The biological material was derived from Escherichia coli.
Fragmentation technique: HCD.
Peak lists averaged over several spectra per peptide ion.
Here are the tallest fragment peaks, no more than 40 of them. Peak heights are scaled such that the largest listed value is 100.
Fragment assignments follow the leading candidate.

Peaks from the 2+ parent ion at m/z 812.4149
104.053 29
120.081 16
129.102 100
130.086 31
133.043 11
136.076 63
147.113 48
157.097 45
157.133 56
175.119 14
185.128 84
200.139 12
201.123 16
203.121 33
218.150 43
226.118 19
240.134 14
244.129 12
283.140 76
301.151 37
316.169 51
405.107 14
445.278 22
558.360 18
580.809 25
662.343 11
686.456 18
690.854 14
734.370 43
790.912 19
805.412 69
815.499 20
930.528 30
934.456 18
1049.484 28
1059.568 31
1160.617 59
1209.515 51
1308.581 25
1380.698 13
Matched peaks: 129.102 = a1, 185.128 = int. IA, 283.140 = b3-H2O, 136.076 = imm(Y), 1160.617 = y10, 157.133 = int. IA-CO, 147.113 = y1, 157.097 = b1, 218.150 = y2, 734.370 = y13²⁺, 301.151 = b3, 1059.568 = y9, 130.086 = y1-NH3, 930.528 = y8, 580.809 = y10²⁺, 445.278 = y4, 815.499 = y7, 226.118 = b2-H2O, 686.456 = y6, 558.360 = y5, 201.123 = y2-NH3, 690.854 = y12²⁺, 1380.698 = y12, 244.129 = b2, 200.139 = y2-H2O, 662.343 = y11²⁺
Proposed sequence: (carb)-LSGYTEDEKLNIAK (high)
Source protein: Lon protease (lon, P0A9M0)
Location: 490-503
Taxon: Escherichia coli